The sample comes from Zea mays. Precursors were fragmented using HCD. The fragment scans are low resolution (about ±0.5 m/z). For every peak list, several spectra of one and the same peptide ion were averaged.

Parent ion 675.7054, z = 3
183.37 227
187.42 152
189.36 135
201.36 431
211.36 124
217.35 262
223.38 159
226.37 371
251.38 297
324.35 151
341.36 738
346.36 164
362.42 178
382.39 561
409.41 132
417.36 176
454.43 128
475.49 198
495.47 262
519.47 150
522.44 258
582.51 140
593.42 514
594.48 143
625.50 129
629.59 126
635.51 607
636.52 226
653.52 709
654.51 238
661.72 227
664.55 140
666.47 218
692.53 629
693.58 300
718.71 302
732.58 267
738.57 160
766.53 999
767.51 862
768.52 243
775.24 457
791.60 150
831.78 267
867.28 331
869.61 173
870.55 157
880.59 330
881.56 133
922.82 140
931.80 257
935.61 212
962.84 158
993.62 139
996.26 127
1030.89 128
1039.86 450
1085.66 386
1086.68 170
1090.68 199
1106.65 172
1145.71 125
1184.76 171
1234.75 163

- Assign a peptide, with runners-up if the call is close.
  {"HLVAGDVVSGPLITFSGVEK": "confident"}

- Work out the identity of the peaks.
  767.51 y7, 692.53 b7, 593.42 b6, 880.59 y8, 693.58 b7 iso1, 768.52 y7 iso1, 666.47 y6, 935.61 b10, 1090.68 y10, 1234.75 y12, 519.47 y5, 791.60 b8, 594.48 b6 iso1, 993.62 y9, 881.56 y8 iso1, 1145.71 b12, 211.36 b4^2

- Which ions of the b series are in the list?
  b4, b6, b7, b8, b10 and b12.

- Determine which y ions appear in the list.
  y5, y6, y7, y8, y9, y10 and y12.

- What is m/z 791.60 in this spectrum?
  The ion b8 gives the peak at m/z 791.60; it corresponds to the first 8 residues (HLVAGDVV), charge 1+.